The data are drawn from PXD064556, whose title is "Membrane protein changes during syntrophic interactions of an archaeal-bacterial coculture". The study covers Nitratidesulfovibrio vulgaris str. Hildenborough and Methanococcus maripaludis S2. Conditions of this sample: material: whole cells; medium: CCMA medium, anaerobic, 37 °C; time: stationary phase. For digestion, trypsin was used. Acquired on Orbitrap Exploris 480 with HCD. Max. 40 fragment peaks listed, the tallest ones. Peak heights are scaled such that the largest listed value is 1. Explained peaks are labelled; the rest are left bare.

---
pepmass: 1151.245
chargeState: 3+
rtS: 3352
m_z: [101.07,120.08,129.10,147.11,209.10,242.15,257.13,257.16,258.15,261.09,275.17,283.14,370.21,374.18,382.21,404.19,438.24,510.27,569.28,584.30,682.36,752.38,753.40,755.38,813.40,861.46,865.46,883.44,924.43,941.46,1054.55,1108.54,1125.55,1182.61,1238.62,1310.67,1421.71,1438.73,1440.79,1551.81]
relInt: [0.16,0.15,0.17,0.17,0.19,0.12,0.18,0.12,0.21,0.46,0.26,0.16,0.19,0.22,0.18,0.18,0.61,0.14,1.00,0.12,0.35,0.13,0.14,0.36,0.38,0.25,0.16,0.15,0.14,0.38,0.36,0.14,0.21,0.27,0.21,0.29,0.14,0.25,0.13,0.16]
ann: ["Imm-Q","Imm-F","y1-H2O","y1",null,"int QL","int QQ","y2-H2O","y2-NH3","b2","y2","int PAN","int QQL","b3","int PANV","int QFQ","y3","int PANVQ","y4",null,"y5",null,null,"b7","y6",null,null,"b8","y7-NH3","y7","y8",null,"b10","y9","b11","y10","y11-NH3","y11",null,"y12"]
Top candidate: MELPANVQNQLMQFQQLQQQLQMIMYQK
Chance of being right: 0.99
Mods: none
Chemical formula: C150H243N41O44S4
Theoretical neutral mass: 3450.6920 Da
Share of listed intensity explained: 87%
Bonds covered: 18 of 27
Taxon: Methanococcus maripaludis
Stretches of unproven order: M1-E2, P4-V7, N9-Q10, M12-Q16